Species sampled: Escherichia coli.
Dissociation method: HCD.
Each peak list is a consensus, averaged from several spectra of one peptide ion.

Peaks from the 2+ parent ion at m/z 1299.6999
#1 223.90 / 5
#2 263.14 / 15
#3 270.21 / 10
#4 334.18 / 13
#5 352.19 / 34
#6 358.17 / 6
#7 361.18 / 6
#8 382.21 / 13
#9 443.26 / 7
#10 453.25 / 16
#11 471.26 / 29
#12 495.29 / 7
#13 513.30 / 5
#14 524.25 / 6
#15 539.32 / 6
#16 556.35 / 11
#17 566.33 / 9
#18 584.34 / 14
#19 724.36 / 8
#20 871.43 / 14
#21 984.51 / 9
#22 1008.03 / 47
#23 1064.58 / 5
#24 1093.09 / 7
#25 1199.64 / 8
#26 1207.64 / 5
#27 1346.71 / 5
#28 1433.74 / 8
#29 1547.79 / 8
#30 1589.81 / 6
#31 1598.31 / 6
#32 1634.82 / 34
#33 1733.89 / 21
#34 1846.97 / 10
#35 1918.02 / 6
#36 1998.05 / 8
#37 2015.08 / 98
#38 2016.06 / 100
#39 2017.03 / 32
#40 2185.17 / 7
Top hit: AIASAGLPALVSNSFSKIFSLYGER
Confidence: secure
Next best: none close
Modifications: none
Formula: C119H188N30O35
Share of listed intensity explained: 78%
Source protein: Aromatic-amino-acid aminotransferase (tyrB, P04693)
Protein's organism: Escherichia coli
Order taken from the database: A1-I2, A3-A5, S16-K17, S20-L21, G23-R25
Assignments:
334.18 int LYG
361.18 y3
443.26 a6
453.25 b6-H2O
471.26 b6
524.25 y4
556.35 a7
566.33 b7-H2O
584.34 b7
724.36 y6
871.43 y7
984.51 y8
1008.03 y18^2
1064.58 y19^2
1093.09 y20^2
1199.64 y10
1207.64 y23^2
1346.71 y11
1433.74 y12
1547.79 y13
1634.82 y14
1733.89 y15
1846.97 y16
1918.02 y17
1998.05 y18-NH3
2015.08 y18
2016.06 y18 iso1
2185.17 y20